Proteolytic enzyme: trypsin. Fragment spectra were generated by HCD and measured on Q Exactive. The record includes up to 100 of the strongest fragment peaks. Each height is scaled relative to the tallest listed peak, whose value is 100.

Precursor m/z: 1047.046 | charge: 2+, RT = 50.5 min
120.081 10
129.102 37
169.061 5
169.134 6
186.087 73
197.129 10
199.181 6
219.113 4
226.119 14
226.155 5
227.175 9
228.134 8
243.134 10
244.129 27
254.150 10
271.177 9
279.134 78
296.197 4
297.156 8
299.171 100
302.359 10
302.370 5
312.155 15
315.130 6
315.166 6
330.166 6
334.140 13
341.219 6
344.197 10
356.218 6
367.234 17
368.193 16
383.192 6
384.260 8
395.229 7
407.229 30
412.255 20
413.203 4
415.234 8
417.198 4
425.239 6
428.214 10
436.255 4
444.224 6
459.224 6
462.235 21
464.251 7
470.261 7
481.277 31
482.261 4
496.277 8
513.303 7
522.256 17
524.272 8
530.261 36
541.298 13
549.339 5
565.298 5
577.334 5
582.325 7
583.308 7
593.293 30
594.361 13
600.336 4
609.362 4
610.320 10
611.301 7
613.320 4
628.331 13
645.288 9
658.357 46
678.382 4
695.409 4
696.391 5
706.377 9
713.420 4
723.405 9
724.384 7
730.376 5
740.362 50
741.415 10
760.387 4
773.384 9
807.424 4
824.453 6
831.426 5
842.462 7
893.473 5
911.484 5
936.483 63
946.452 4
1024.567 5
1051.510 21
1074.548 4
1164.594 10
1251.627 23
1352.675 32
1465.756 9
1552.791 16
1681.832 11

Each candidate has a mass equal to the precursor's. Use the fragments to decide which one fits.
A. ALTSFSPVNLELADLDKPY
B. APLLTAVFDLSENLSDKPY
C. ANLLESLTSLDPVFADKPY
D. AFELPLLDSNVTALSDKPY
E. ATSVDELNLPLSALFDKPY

Result: C, ANLLESLTSLDPVFADKPY. Matched b and y ions: 3 for A, 3 for B, 20 for C, 4 for D and 3 for E.

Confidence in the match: 0.99
Peak identities: 120.081 -> imm F, 169.061 -> b2-NH3, 169.134 -> int. PV-CO, 186.087 -> b2, 197.129 -> int. PV, 199.181 -> int. LL-CO, 219.113 -> int. FA, 226.155 -> int. KP, 227.175 -> int. LL, 228.134 -> int. NL, 243.134 -> int. LE, 244.129 -> int. DK, 271.177 -> a3, 279.134 -> y2, 299.171 -> b3, 312.155 -> int. DPV, 315.166 -> int. ADK, 330.166 -> int. LES, 334.140 -> int. FAD, 341.219 -> int. NLL, 344.197 -> int. PVF, 356.218 -> int. LLE, 384.260 -> a4, 395.229 -> b4-NH3, 407.229 -> y3, 412.255 -> b4, 413.203 -> int. SLDP, 415.234 -> int. PVFA, 417.198 -> int. TSLD, 425.239 -> int. LDPV, 459.224 -> int. DPVF, 462.235 -> int. FADK, 470.261 -> int. NLLE, 513.303 -> a5, 522.256 -> y4, 524.272 -> b5-NH3, 530.261 -> int. PVFAD, 541.298 -> b5, 593.293 -> y5, 600.336 -> a6, 610.320 -> b6-H2O, 611.301 -> b6-NH3, 628.331 -> b6, 658.357 -> int. PVFADK, 713.420 -> a7, 723.405 -> b7-H2O, 724.384 -> b7-NH3, 740.362 -> y6, 741.415 -> b7, 824.453 -> b8-H2O, 842.462 -> b8, 911.484 -> b9-H2O, 936.483 -> y8, 1024.567 -> b10-H2O, 1051.510 -> y9, 1164.594 -> y10, 1251.627 -> y11, 1352.675 -> y12, 1465.756 -> y13, 1552.791 -> y14, 1681.832 -> y15